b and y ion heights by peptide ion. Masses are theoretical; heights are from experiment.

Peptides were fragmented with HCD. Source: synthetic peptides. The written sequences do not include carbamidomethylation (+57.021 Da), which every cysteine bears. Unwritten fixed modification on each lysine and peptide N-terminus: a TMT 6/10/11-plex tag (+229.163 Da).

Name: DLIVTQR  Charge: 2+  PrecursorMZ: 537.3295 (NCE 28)
175.119/100% y1,
303.178/8% y2,
345.197/81% b1,
404.225/10% y3,
458.281/30% b2,
503.294/27% y4,
571.365/73% b3,
616.378/33% y5,
670.434/95% b4,
729.462/72% y6,
771.481/49% b5,
899.540/38% b6

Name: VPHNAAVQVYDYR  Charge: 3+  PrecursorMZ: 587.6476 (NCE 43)
175.119/42% y1,
282.179/58% b3(2+),
329.239/60% b1,
338.182/84% y2,
339.200/100% b4(2+),
374.719/50% b5(2+),
410.237/17% b6(2+),
426.291/24% b2,
453.209/3% y3,
459.772/2% b7(2+),
563.350/20% b3,
616.273/3% y4,
677.393/2% b4,
715.341/4% y5,
748.430/2% b5,
819.467/1% b6,
843.400/8% y6,
942.468/5% y7,
1013.505/5% y8

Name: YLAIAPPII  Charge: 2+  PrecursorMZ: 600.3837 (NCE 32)
132.102/2% y1,
245.186/1% y2,
342.239/10% y3,
393.234/4% b1,
439.292/64% y4,
506.318/6% b2,
510.329/1% y5,
577.355/24% b3,
690.439/37% b4,
761.476/100% b5

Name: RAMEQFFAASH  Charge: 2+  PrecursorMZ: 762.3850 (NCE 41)
156.077/100% y1,
243.109/29% y2,
314.146/7% y3,
385.183/3% y4,
386.271/6% b1,
423.229/26% b5(2+),
457.308/1% b2,
496.763/27% b6(2+),
532.251/1% y5,
570.297/19% b7(2+),
588.349/2% b3,
605.816/10% b8(2+),
641.334/2% b9(2+),
717.392/13% b4,
845.450/11% b5,
992.518/8% b6,
1139.587/5% b7,
1210.624/4% b8

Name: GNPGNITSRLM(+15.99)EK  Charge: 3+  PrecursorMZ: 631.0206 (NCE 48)
287.192/41% b1,
376.276/36% y1,
401.235/100% b2,
498.287/5% b3,
505.318/19% y2,
555.309/25% b4,
563.812/7% b9(2+),
620.354/2% b10(2+),
669.352/52% b5,
765.438/1% y4,
782.436/9% b6,
883.484/4% b7,
970.516/5% b8,
1515.779/2% b12